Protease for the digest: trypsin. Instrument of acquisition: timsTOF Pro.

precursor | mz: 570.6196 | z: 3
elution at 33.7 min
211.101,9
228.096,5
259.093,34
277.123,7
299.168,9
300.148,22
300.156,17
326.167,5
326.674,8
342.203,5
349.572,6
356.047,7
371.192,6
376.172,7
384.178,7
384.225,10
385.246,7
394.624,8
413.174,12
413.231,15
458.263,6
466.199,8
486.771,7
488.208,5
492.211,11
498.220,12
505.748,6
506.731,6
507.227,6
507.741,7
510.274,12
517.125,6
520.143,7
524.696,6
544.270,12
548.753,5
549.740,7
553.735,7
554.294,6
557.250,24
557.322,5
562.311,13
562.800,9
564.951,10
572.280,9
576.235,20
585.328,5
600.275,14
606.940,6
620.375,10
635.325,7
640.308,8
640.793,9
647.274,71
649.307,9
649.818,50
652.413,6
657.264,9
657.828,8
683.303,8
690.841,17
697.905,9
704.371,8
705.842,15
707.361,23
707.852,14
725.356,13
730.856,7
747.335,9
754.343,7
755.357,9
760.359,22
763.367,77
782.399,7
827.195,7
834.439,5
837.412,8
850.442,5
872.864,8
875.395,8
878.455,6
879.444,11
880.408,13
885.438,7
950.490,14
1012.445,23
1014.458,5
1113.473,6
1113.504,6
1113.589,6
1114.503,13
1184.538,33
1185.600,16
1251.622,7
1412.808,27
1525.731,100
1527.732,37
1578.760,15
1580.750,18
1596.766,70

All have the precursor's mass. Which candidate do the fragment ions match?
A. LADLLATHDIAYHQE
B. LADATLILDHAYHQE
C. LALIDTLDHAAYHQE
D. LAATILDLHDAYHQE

Answer: A

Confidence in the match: 99%
Peaks accounted for: 413.174 (y3), 576.235 (y4), 647.274 (y5), 760.359 (y6), 875.395 (y7), 1012.445 (y8), 506.731 (y8²⁺), 1113.504 (y9), 557.250 (y9²⁺), 1184.538 (y10), 649.307 (y11²⁺), 705.842 (y12²⁺), 1525.731 (y13), 763.367 (y13²⁺), 1596.766 (y14), 300.156 (b3), 413.231 (b4), 950.490 (b9), 259.093 (y2-NH3), 498.220 (y8-NH3²⁺), 640.308 (y11-H2O²⁺), 640.793 (y11-NH3²⁺), 1578.760 (y14-H2O), 385.246 (a4), 564.951 (prec-NH3³⁺), 342.203 (internal DLL)